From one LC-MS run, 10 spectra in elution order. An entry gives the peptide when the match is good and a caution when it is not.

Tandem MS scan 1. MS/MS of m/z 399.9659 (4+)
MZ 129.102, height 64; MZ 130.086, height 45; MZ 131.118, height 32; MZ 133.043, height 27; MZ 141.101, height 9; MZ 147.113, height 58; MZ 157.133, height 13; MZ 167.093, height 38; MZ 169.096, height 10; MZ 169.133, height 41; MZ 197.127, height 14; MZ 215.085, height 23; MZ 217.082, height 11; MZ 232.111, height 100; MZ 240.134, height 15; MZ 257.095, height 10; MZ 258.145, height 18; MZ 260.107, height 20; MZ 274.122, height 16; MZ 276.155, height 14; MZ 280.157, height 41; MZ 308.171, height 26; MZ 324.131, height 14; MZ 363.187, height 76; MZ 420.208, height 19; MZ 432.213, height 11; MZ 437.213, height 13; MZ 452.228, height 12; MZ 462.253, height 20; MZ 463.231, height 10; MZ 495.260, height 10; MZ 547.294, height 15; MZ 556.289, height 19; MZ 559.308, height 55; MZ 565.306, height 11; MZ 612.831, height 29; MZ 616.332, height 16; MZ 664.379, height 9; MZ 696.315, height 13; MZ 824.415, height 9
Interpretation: LC[+57.0215]VLH[+57.0215]EKTPVSEK
P(correct): 35%
Lower-ranked matches: LC[+57.0215]VLHE[+57.0215]KTPVSEK (25%); LC[+57.0215]VLHEK[+57.0215]TPVSEK (10%)
The fragments leave the site open.
Identified fragments under the best match: [(129.102, "y1-H2O"), (130.086, "y1-NH3"), (133.043, "immonium C(cam)"), (147.113, "y1"), (169.133, "int(PV-CO)"), (197.127, "int(PV)"), (217.082, "int(SE)"), (232.111, "int(C[+57.0215]V-CO)"), (258.145, "y2-H2O"), (260.107, "int(C[+57.0215]V)"), (274.122, "b2"), (276.155, "y2"), (280.157, "y5++"), (308.171, "int(LH[+57.0215])"), (324.131, "int(H[+57.0215]E)"), (363.187, "y3"), (437.213, "int(LH[+57.0215]E)"), (452.228, "int(H[+57.0215]EK)"), (462.253, "y4"), (495.260, "y12+++"), (556.289, "y9++"), (559.308, "y5"), (565.306, "int(LH[+57.0215]EK)"), (612.831, "y10++")]

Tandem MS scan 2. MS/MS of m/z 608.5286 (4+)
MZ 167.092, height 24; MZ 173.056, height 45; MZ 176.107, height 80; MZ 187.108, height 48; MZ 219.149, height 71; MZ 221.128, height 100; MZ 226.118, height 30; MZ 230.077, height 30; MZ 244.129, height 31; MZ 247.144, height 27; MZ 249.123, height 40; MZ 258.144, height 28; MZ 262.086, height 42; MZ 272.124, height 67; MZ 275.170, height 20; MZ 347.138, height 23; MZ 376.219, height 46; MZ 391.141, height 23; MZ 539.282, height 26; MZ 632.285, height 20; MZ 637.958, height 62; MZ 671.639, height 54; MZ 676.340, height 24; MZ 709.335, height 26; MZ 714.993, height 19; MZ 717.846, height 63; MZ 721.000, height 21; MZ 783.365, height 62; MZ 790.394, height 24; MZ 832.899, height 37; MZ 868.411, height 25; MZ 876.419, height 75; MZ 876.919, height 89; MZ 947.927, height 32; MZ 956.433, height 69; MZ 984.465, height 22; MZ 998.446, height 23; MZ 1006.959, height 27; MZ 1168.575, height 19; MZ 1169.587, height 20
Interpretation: GDVFTC[+57.0215]SVMHEALH[+57.0215]NHYTQK
P(correct): 70%
Identified fragments: [(173.056, "b2"), (187.108, "int(SV)"), (219.149, "int(VF-CO)"), (221.128, "int(FT-CO)"), (226.118, "y5+++"), (244.129, "a3"), (247.144, "int(VF)"), (249.123, "int(FT)"), (258.144, "y2-NH3"), (262.086, "int(TC[+57.0215])"), (272.124, "b3"), (275.170, "y2"), (347.138, "int(C[+57.0215]SV)"), (376.219, "y3"), (539.282, "y4"), (637.958, "y15+++"), (671.639, "y16+++"), (676.340, "y5"), (709.335, "y11-NH3++"), (717.846, "y11++"), (783.365, "y12++"), (790.394, "y6"), (832.899, "y13++"), (876.419, "y14++"), (876.919, "y14++ 13C"), (947.927, "y15-NH3++"), (956.433, "y15++"), (984.465, "y7"), (998.446, "y16-NH3++"), (1006.959, "y16++"), (1168.575, "y9"), (1169.587, "y9 13C")]

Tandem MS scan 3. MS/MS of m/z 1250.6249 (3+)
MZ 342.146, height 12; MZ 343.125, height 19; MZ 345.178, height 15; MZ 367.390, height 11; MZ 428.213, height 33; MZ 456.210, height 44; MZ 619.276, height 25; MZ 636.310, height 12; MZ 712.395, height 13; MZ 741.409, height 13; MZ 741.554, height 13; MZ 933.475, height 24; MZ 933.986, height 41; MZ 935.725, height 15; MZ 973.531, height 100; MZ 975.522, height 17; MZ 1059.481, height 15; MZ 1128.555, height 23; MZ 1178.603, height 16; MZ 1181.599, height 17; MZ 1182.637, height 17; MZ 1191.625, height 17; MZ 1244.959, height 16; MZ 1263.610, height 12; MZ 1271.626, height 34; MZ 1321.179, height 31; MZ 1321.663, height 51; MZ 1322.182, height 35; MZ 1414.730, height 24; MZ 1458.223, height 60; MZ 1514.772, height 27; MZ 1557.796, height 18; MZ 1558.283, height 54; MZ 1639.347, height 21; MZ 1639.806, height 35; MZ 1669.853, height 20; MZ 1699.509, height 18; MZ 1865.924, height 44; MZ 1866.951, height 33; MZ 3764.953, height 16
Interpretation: QSSGLYSLSSVVSVTSSSQPVTC[+71.0371]NVAHPATNTKVDK
P(correct): 35%
Identified fragments: [(342.146, "b4-H2O"), (343.125, "b4-NH3"), (345.178, "int(SSGL)"), (456.210, "b5-NH3"), (619.276, "b6-NH3"), (636.310, "b6"), (933.475, "y17++"), (973.531, "y9"), (1178.603, "y22++"), (1244.959, "parent-NH3+++"), (1271.626, "y24++"), (1321.179, "y25++"), (1514.772, "b30-H2O++"), (1557.796, "y30++"), (1639.347, "y31++"), (1669.853, "b17"), (1865.924, "y17"), (1866.951, "b19-H2O")]

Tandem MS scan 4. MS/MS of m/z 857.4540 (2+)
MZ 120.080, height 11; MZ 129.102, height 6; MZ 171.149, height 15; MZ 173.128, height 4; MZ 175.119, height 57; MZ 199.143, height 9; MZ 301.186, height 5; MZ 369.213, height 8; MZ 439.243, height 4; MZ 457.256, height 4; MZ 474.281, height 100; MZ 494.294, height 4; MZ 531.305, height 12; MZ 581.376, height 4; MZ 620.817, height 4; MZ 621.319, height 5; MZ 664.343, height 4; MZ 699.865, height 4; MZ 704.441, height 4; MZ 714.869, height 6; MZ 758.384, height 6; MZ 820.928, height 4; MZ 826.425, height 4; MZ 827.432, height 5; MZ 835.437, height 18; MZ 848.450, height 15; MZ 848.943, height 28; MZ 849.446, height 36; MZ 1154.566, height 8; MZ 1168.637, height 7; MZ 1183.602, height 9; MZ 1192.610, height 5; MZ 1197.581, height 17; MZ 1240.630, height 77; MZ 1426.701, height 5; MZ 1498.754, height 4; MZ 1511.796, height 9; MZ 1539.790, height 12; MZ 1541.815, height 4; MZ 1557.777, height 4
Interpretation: unassigned

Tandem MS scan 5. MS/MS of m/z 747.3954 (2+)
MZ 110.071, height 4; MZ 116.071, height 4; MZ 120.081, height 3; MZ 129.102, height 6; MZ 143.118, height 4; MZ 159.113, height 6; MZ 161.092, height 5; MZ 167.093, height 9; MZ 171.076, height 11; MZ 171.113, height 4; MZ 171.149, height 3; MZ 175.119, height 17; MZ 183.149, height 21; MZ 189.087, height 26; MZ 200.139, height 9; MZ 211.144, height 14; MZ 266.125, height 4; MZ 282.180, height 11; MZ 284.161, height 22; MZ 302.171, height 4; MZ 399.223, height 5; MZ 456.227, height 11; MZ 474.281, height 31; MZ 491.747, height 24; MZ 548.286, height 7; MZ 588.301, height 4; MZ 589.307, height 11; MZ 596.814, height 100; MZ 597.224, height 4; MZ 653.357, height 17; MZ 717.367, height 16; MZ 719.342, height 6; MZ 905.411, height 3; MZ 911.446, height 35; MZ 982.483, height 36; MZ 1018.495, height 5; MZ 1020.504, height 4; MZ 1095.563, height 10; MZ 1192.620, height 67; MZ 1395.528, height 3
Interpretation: TSIPIKAIC[+57.0215]D[+57.0215]YR
P(correct): 20%
Lower-ranked matches: TSIPIK[+57.0215]AIC[+57.0215]DYR (15%)
The fragments leave the site open.
Identified fragments under the best match: [(161.092, "a2"), (171.076, "b2-H2O"), (175.119, "y1"), (183.149, "int(IP-CO)"), (189.087, "b2"), (200.139, "int(KA)"), (211.144, "int(IP)"), (284.161, "b3-H2O"), (302.171, "b3"), (399.223, "b4"), (491.747, "y7++"), (548.286, "y8++"), (588.301, "y9-NH3++"), (596.814, "y9++"), (653.357, "y10++"), (982.483, "y7"), (1095.563, "y8"), (1192.620, "y9")]

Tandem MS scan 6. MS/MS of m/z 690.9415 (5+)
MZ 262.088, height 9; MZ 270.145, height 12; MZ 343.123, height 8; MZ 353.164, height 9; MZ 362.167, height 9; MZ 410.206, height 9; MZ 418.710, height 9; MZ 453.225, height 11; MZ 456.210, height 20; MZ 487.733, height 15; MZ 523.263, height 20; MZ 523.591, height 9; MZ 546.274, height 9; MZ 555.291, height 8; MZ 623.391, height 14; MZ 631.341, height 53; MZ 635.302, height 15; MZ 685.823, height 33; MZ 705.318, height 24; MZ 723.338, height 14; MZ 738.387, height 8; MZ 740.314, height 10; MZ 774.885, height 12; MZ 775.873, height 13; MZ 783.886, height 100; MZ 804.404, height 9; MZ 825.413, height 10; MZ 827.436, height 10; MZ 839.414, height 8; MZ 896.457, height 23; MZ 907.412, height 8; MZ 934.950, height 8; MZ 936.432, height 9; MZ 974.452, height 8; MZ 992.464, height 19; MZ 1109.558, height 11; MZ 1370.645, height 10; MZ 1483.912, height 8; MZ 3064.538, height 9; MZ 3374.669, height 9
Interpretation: QSSGLYSLSSVVSVTSSSQPVTC[+57.0215]NVAH[+57.0215]PATNTK
P(correct): 40%
Identified fragments: [(262.088, "int(TC[+57.0215])"), (270.145, "int(PAT)"), (343.123, "b4-NH3"), (456.210, "b5-NH3"), (555.291, "y10++"), (631.341, "y6"), (635.302, "y11++"), (685.823, "y12++"), (705.318, "b7-H2O"), (723.338, "b7"), (774.885, "y14-H2O++"), (783.886, "y14++"), (825.413, "y7"), (896.457, "y8"), (934.950, "y17++"), (992.464, "b10-H2O"), (1109.558, "b11"), (1370.645, "y12")]

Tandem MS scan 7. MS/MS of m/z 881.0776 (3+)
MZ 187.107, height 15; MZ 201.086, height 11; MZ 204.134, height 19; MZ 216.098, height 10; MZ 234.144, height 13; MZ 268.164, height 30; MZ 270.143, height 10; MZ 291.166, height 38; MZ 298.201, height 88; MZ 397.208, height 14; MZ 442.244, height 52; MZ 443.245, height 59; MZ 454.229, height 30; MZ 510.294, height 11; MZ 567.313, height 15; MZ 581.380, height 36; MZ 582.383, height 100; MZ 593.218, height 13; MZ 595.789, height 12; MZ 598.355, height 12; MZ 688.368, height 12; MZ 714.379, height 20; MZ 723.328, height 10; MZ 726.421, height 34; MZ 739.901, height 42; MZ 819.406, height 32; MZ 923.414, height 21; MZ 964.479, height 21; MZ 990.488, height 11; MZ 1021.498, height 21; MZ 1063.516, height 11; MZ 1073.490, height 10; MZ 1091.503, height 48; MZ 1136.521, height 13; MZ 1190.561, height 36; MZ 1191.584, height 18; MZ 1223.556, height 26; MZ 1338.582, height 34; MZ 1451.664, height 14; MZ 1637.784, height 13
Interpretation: K[+58.0055]EKEHPAGGASGEDASGPGTQSETAGK
P(correct): 35%
Identified fragments: [(187.107, "y2-NH3"), (204.134, "y2"), (595.789, "y13++"), (1063.516, "b10"), (1190.561, "y13"), (1451.664, "b14")]

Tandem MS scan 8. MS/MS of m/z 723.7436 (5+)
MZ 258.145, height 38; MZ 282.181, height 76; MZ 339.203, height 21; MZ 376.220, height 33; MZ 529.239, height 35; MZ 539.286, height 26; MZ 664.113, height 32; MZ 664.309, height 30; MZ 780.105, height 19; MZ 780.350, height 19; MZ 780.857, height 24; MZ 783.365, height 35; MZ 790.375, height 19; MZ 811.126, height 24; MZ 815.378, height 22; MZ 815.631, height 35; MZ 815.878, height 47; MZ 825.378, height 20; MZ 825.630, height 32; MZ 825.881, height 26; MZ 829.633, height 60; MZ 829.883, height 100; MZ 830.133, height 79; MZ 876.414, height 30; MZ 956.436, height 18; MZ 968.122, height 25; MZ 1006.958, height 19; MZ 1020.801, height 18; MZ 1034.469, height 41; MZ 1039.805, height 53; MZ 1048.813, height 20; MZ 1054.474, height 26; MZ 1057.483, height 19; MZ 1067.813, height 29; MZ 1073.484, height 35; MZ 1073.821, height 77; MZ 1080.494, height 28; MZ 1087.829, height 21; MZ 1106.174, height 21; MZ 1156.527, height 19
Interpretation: LSVPTSEWQRGDVFTC[+57.0215]SVMHEALH[+57.0215]NHYTQK
P(correct): 10%
Lower-ranked matches: LSVPTSEWQRGDVFTC[+57.0215]SVMH[+57.0215]EALHNHYTQK (10%); LSVPTSEWQRGDVFTC[+57.0215]SVMHE[+57.0215]ALHNHYTQK (10%)
The fragments leave the site open.
Identified fragments under the best match: [(258.145, "y2-NH3"), (282.181, "b3-H2O"), (376.220, "y3"), (539.286, "y4"), (783.365, "y12++"), (790.375, "y6"), (876.414, "y14++"), (956.436, "y15++"), (1006.958, "y16++"), (1039.805, "y25+++"), (1073.484, "y26+++"), (1073.821, "y26+++ 13C"), (1080.494, "y17++")]

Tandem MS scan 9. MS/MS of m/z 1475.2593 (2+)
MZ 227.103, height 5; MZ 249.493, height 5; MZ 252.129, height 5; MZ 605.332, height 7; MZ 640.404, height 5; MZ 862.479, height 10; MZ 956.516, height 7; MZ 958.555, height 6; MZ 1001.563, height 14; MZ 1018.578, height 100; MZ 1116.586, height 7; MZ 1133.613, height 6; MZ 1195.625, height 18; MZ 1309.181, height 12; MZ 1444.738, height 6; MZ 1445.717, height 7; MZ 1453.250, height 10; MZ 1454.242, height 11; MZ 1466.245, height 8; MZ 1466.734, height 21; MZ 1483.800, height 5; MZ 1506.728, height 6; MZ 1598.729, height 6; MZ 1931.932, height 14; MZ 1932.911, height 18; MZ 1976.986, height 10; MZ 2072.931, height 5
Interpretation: GYLPEPVTVTWNSGTLTN[+0.9840]GVRTFPSVR
P(correct): 90%
Formula: C133H205N35O41 | Residues whose order the peaks leave open: G1-E5, P6-V9, T10-S13, G14-T17, G19-V20, R21-T22, F23-R27
Identified fragments: [(227.103, "int(PE)"), (605.332, "y5"), (862.479, "y7"), (956.516, "b9"), (1001.563, "y9-NH3"), (1018.578, "y9"), (1116.586, "y10-NH3"), (1133.613, "y10"), (1195.625, "y22++"), (1444.738, "b13"), (1466.245, "parent-H2O++"), (1466.734, "parent-NH3++"), (1931.932, "b18"), (1976.986, "y18-NH3")]

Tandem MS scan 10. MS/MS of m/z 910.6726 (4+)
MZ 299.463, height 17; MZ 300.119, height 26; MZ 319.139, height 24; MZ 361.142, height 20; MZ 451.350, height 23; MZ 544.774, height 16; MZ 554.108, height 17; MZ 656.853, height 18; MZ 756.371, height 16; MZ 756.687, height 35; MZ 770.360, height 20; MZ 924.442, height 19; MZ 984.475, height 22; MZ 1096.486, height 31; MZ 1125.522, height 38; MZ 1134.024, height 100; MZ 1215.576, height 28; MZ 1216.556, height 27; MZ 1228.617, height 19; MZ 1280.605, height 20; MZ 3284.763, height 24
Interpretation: SVSLTC[+57.0215]MINGFYPSDISVEWEKNGK[+58.0055]AEDNYK
P(correct): 20%
Lower-ranked matches: SVSLTC[+57.0215]MINGFYPSDISVEWEK[+58.0055]NGKAEDNYK (15%)
The fragments leave the site open.
Identified fragments under the best match: [(300.119, "int(PSD)"), (319.139, "int(NGF)"), (770.360, "y12++"), (984.475, "y16++"), (1096.486, "y9"), (1125.522, "y19-NH3++"), (1134.024, "y19++"), (1215.576, "y20++")]

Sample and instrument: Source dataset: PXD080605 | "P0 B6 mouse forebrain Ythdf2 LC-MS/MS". The sample analysed here came from Mus musculus. Sample details: strain: C57BL/6; material: forebrain; time: postnatal day 0; genotype: Mettl14 conditional knockout (Nestin-Cre); treatment: IgG control pull-down; extract: co-immunoprecipitation, in-gel digest. Digest: trypsin. Fragmentation: HCD; instrument: Q Exactive Plus.